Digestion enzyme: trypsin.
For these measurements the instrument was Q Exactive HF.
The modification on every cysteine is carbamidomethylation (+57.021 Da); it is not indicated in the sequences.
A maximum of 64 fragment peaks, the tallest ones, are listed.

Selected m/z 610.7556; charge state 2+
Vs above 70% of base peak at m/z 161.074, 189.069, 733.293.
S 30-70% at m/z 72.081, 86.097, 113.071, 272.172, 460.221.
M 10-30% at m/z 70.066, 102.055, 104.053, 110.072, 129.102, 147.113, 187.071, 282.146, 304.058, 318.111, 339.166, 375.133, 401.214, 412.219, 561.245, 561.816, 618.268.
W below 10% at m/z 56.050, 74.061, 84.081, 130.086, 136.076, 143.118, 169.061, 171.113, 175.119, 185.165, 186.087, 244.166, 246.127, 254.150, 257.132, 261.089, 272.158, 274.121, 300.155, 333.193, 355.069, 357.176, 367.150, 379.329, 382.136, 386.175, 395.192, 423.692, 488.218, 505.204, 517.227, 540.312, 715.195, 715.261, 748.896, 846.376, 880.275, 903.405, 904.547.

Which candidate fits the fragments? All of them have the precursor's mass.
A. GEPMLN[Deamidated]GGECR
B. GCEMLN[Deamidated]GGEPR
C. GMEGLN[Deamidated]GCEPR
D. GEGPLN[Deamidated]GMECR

C
The number of matched b and y ions is 2 for A, 3 for B, 14 for C and 2 for D.

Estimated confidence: 99%
Interpreted peaks:
175.119: y1
272.172: y2
401.214: y3
561.245: y4
618.268: y5
733.293: y6
367.150: y6^2+
846.376: y7
423.692: y7^2+
903.405: y8
189.069: b2
318.111: b3
375.133: b4
488.218: b5
161.074: a2
460.221: a5
143.118: internal GL-28
169.061: internal EG-18
171.113: internal GL
187.071: internal EG
261.089: internal ME
282.146: internal EGL-18
300.155: internal EGL
70.066: imm P
86.097: imm L/I
102.055: imm E
104.053: imm M